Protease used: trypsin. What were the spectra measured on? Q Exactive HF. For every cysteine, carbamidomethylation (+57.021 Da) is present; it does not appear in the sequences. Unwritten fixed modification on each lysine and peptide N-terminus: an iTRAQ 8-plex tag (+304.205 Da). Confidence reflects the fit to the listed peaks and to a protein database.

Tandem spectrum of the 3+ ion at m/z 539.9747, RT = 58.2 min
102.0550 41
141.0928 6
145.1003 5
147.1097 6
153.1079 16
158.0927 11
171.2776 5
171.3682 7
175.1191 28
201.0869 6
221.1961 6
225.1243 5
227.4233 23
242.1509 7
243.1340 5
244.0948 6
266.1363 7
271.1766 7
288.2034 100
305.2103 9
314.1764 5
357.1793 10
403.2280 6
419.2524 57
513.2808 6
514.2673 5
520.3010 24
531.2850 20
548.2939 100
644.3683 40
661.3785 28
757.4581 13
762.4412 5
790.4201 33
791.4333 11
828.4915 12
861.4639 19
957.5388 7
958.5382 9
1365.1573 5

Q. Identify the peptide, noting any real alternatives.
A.
- NELEALLQDLR: confident

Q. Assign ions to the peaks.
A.
y2 288.2034
b2 548.2939
b1 419.2524
imm(E) 102.0550
y5 644.3683
b4 790.4201
y1 175.1191
b3 661.3785
a2 520.3010
y4 531.2850
b5 861.4639
y6 757.4581
y7 828.4915
y1-NH3 158.0927
whole tag 305.2103
y2-NH3 271.1766
y8 957.5388
int. LQ 242.1509
int. EA 201.0869
y4-H2O 513.2808
y3 403.2280
y4-NH3 514.2673
int. EL-H2O 225.1243
int. EL 243.1340
y5-NH3^2 314.1764

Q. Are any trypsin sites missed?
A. The peptide contains none.

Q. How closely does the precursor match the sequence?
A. The calculated value is m/z 539.9753, and the resulting error is -1.1 ppm.

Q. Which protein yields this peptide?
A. Serine/threonine-protein kinase VRK3 (A0A8C2S664), residues 487 to 497 (not unique: other genes encoding it, 2).

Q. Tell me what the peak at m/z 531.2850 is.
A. It is y4 at m/z 531.2850: the last 4 residues (QDLR), charge 1+.